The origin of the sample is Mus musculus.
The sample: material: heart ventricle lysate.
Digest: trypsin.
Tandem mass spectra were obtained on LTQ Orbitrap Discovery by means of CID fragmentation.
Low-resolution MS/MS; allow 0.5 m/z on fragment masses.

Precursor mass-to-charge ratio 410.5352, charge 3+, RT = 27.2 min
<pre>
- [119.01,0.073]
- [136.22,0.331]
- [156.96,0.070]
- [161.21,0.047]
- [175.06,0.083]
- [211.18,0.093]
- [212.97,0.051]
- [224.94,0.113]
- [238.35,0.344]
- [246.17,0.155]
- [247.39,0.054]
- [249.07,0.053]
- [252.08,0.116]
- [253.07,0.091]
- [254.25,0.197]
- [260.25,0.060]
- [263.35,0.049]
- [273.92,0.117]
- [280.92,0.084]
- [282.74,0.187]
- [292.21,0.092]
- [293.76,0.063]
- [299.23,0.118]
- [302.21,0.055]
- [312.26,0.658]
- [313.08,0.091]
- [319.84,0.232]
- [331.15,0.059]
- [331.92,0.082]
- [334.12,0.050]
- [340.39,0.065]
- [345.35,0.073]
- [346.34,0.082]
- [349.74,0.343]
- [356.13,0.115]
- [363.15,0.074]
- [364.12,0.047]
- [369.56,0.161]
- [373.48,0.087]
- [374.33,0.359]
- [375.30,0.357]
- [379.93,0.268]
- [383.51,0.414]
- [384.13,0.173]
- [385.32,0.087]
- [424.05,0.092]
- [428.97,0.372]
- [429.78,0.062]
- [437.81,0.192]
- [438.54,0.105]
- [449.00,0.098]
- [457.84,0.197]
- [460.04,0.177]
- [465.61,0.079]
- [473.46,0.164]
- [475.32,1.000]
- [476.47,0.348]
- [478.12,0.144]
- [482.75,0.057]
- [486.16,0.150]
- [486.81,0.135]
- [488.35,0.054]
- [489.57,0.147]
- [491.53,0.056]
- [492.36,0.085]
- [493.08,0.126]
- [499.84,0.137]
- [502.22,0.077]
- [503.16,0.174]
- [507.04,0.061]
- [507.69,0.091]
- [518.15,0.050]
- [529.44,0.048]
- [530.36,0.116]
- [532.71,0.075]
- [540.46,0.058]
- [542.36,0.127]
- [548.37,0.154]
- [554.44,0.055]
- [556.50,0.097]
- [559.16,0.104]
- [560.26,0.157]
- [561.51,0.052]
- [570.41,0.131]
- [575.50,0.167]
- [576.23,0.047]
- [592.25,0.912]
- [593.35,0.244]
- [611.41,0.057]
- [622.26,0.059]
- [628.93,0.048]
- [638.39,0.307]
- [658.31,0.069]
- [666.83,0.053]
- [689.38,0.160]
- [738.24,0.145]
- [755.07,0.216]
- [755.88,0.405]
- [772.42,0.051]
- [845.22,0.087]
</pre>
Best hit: [Carbamidomethyl]-NRTYYYHR [50%]
Precursor neutral mass: 1228.584 Da
Interpreted peaks:
* 136.22 = imm. Y
* 175.06 = y1
* 238.35 = y3++
* 312.26 = y2
* 319.84 = y4++
* 460.04 = b6++
* 475.32 = y3
* 476.47 = y3 isotope
* 592.25 = b4
* 593.35 = b4 isotope
* 638.39 = y4